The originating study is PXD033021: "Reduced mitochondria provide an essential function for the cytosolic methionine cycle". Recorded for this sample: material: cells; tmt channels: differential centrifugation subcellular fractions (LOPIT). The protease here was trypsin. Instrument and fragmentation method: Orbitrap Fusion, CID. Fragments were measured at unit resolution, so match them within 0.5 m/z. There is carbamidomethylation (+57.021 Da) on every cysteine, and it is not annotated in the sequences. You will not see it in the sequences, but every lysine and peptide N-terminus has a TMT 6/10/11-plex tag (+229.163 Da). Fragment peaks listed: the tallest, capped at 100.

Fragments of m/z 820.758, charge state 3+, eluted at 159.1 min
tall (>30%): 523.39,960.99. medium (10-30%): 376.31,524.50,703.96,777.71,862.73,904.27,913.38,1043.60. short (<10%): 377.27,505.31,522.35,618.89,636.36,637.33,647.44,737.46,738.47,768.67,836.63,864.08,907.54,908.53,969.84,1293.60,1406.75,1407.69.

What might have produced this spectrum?
CICEDEEAGLFAVTLFK, 99%

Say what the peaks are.
376.31 y1, 377.27 y1 M+1, 523.39 y2, 524.50 y2 M+1, 618.89 b8²⁺, 636.36 y3, 637.33 y3 M+1, 647.44 b9²⁺, 703.96 b10²⁺ or y11-H2O²⁺, 737.46 y4, 738.47 y4 M+1, 777.71 y12²⁺ or b11²⁺, 836.63 y5, 862.73 b13²⁺, 904.27 b14-H2O²⁺, 913.38 b14²⁺, 969.84 b15²⁺, 1293.60 b9

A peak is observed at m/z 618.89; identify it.
The m/z 618.89 peak is b8²⁺, meaning the first 8 residues (CICEDEEA), charge 2+.

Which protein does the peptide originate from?
V-type proton ATPase subunit C (PAPYR_2569, A0ABQ8USQ3), residues 207 to 223.